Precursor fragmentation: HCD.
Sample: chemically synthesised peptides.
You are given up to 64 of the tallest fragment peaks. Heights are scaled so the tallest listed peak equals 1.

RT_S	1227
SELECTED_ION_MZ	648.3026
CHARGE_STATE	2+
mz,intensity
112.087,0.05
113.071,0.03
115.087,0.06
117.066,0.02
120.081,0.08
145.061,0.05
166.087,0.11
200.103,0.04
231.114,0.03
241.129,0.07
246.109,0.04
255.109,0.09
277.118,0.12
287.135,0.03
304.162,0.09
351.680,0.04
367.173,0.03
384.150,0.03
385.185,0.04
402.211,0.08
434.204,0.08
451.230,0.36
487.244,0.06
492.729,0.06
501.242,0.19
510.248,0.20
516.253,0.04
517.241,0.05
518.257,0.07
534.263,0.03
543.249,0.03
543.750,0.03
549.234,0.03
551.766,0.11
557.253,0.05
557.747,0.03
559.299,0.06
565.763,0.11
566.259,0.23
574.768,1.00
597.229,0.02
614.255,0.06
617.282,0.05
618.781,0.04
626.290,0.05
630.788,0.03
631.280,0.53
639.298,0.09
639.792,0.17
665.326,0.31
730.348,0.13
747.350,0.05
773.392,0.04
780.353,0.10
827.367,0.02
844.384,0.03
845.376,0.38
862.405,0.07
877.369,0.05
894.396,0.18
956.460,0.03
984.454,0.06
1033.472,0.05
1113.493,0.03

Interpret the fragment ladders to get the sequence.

The precursor at m/z 648.3026, charge 2+, has a neutral mass of 1294.591 Da.

Reading from the C-terminal end, the y series starts at water plus a proton (19.018):
y1 166.087: +147.069 = F
y3 451.230: +285.143 = a gap consistent with E + R, or V + W
y4 566.259: +115.029 = D
y5 665.326: +99.067 = V
y6 780.353: +115.027 = D
y7 894.396: +114.043 = N
From the final y ion to the whole peptide (MH+): 401.20 = an unread stretch

Start at 1.007 (a proton) and follow the b series from the N-terminus:
b2 145.061: +144.054 = a gap consistent with G + S
b3 246.109: +101.048 = T
b4 402.211: +156.102 = R
b5 516.253: +114.042 = N
b6 631.280: +115.027 = D
b7 730.348: +99.068 = V
b8 845.376: +115.028 = D
The last b ion falls 432.21 short of MH+ minus water, which corresponds to an unread stretch

Combined: [gap 144.054]TRNDVD[gap 285.143]F. These steps give only the mass of each gap.

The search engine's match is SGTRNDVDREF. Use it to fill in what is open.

SG weighs 144.053, for the gap of 144.054.
RE weighs 285.144, for the gap of 285.143.
Its calculated mass is 1294.590 Da, and the precursor gives 1294.591.

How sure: 99%
Matched peaks:
166.087 → y1
451.230 → y3
566.259 → y4
665.326 → y5
780.353 → y6
894.396 → y7
145.061 → b2
246.109 → b3
402.211 → b4
516.253 → b5
631.280 → b6
730.348 → b7
845.376 → b8
501.242 → b9^2
565.763 → b10^2
277.118 → y2-18
434.204 → y3-17
549.234 → y4-17
877.369 → y7-17
1033.472 → y8-17
517.241 → y8-17^2
385.185 → b4-17
614.255 → b6-17
827.367 → b8-18
984.454 → b9-17
492.729 → b9-17^2
1113.493 → b10-17
557.253 → b10-17^2
117.066 → a2
639.298 → prec-18^2
639.792 → prec-17^2
112.087 → R-17 immonium
120.081 → F immonium